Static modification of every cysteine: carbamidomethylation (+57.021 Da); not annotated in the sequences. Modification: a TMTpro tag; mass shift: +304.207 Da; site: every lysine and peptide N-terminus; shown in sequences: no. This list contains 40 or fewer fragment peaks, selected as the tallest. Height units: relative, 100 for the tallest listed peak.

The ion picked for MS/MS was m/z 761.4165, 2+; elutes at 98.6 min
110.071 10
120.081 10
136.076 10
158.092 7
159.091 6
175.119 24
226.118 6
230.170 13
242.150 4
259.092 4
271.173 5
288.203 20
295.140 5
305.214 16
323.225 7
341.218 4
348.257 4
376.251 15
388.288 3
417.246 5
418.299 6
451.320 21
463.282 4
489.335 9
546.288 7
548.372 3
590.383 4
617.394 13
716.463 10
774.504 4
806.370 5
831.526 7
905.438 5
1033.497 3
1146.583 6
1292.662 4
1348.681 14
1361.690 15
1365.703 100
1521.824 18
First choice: ALQVMEEELR [0.99]
PTMs: only the fixed ones; Elemental formula: C59[13C]7H113N15[15N]2O21S; Calculated monoisotopic mass: 1520.8193 Da; Error: -0.6 ppm; Explained intensity: 40%; Bond coverage: 8 of 9; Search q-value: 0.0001; Protein match: Golgb1 protein (Golgb1, B2RWW2); Protein's organism: Mus musculus; Order taken from the database: M5-E6
Explained peaks:
175.12: y1
288.20: y2
1521.82: precursor
305.21: whole tag
376.25: b1
617.39: b3
716.46: b4
489.34: b2
546.29: y4
158.09: y1-NH3
1146.58: y9
271.17: y2-NH3
806.37: y6
417.25: y3
905.44: y7
348.26: a1
341.22: LQV internal
1033.50: y8

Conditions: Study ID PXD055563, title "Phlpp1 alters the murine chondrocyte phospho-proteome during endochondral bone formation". Source species: Mus musculus. Digestion was done with trypsin. Instrument for these spectra: Orbitrap Fusion Lumos.